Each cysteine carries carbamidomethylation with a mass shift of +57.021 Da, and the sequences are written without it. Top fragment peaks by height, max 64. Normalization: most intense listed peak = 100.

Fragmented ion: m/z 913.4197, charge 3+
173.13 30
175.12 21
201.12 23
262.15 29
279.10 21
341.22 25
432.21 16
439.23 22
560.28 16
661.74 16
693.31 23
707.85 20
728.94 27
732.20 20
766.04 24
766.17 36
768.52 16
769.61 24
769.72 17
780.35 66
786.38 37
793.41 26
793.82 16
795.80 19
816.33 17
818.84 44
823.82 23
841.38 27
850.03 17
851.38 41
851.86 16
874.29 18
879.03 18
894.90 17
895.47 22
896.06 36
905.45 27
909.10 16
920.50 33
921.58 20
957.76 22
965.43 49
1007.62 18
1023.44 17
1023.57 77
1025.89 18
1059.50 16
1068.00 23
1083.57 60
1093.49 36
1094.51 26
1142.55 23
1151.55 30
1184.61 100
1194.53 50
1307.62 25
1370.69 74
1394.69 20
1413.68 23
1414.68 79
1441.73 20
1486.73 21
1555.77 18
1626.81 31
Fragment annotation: y1 +R = 175.12 | y2 +S = 262.15 | y7 = 693.31 | y8 +S = 780.35 | y9 +A = 851.38 | y10 +N = 965.43 | y11 +Q = 1093.49 | y12 +T = 1194.53 | y13 +L = 1307.62
Top candidate: ETVGYSSSSALM(+15.99)TTLTQNASSSAADSR
Posterior probability: 0.90
Modifications: oxidation on M12 | Precursor mass error: +0.9 ppm | Bonds covered: 9 of 26 | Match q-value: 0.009 | Taxon: Homo sapiens
Further peaks fit a co-eluting peptide: TVAGGAWTYNTTSAVTVK (2+, m/z 913.97): b2 = 201.12 | y9 = 920.50 | y10 = 1083.57 | y11 = 1184.61 | y12 = 1370.69 | y13 = 1441.73 | y15 = 1555.77 | y16 = 1626.81

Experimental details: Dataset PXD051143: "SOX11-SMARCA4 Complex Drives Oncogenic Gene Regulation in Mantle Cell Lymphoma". Organism(s): Homo sapiens. The sample: strain: JVM2; material: nuclear protein extract; genotype: BioID2-SOX11 fusion; treatment: doxycycline 0.1 ug/mL and biotin 50 uM; time: 24 h; extract: streptavidin pull-down of biotinylated proteins. For digestion, trypsin was used. Spectra were recorded on Orbitrap Fusion Lumos using HCD fragmentation.